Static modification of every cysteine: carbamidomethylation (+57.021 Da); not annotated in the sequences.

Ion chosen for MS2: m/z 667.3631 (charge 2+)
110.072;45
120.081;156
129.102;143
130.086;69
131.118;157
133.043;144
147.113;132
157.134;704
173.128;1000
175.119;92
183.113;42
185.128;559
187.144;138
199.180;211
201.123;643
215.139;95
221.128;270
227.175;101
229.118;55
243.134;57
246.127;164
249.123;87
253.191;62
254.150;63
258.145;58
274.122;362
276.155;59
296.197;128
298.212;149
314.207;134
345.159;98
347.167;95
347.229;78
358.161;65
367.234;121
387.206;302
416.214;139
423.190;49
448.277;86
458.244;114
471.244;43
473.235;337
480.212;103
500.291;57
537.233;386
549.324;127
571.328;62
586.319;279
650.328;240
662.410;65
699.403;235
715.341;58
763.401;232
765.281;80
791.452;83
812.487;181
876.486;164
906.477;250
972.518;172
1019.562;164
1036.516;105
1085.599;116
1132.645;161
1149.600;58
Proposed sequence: AILCLLLGGM(ox)EK
Est. probability: 99%
Theoretical neutral mass: 1332.7145 Da
Precursor error: -2.2 ppm
Cleavages seen: 9 of 11
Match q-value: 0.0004
Peak identities: 157.134 = a(2) | 185.128 = b(2) | 537.233 = y(5) | 473.235 = y(5)-CH4SO | 387.206 = internal-ILC | 586.319 = y(6)-CH4SO | 699.403 = y(7)-CH4SO | 763.401 = y(7) | 812.487 = y(8)-CH4SO | 972.518 = y(9)-CH4SO | 876.486 = y(8) | 298.212 = b(3) | 133.043 = immonium C(cam) | 129.102 = y(1)-H2O | 416.214 = y(4)-CH4SO | 147.113 = y(1) | 1085.599 = y(10)-CH4SO | 458.244 = b(4) | 1036.516 = y(9) | 480.212 = y(4) | 130.086 = y(1)-NH3 | 571.328 = b(5) | 276.155 = y(2) | 258.145 = y(2)-H2O | 1149.600 = y(10) | 500.291 = internal-ILCL | 423.190 = y(3)

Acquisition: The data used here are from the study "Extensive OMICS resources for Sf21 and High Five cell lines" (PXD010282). Species in the dataset: Spodoptera frugiperda and Trichoplusia ni. Conditions of this sample: strain: Sf21; material: cells; extract: tryptic peptides, high pH reversed-phase prefractionated; method: MaxQuant Andromeda peak list, HCD FTMS. Protein digestion was performed with trypsin. These are deconvoluted peaks, so an ion of higher charge, the precursor included, can appear at its 1+ m/z.